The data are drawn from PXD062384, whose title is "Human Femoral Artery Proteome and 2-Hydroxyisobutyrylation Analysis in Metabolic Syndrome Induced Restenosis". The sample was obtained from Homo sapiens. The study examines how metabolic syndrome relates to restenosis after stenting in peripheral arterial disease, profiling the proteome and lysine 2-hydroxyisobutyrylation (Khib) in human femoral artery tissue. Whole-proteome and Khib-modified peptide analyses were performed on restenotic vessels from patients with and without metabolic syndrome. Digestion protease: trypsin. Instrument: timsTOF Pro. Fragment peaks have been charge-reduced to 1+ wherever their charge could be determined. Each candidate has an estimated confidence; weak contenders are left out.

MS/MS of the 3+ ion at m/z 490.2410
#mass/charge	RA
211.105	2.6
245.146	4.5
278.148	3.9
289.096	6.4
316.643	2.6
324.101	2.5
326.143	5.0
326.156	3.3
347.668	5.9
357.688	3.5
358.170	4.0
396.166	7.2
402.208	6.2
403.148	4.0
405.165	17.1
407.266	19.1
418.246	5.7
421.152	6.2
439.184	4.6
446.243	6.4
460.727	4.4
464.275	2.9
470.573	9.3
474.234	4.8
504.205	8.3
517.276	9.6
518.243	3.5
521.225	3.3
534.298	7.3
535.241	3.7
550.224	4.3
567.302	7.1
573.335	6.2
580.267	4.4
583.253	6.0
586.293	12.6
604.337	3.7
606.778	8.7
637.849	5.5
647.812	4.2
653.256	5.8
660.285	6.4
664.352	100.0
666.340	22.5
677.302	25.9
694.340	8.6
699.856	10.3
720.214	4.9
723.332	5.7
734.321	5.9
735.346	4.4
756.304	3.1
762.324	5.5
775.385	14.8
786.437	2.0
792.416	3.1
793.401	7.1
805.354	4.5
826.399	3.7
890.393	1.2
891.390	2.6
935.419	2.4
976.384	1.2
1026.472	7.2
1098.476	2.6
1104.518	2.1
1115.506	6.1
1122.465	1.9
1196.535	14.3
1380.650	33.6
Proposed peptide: AGKPYC[Carbamidomethyl]QPC[Carbamidomethyl]FLK
Conf.: firm, 99%
Other possibilities: none
PTMs: carbamidomethylation on C6 and carbamidomethylation on C9; Formula: C66H101N17O17S2; Calculated mass: 1467.7003 Da; Precursor mass error: +0.6 ppm; Bonds covered: 7 of 11; Protein match: Transforming growth factor beta-1-induced transcript 1 protein (TGFB1I1, O43294); Species: Homo sapiens; Neutral mass: 1467.701 Da
Interpreted peaks: y3 = 407.266; y4 = 567.302; y5 = 664.352; y6 = 792.416; y8 = 1115.506; y9^2 = 606.778; b5 = 517.276; b6 = 677.302; b7 = 805.354; y6-17 = 775.385; y7-17 = 935.419; y8-17 = 1098.476; y11-17 = 1380.650; b6-17 = 660.285; int. C[Carbamidomethyl]Q = 289.096; int. YC[Carbamidomethyl] = 324.101; int. PYC[Carbamidomethyl] = 421.152; int. GKPY = 446.243; int. PC[Carbamidomethyl]FL = 518.243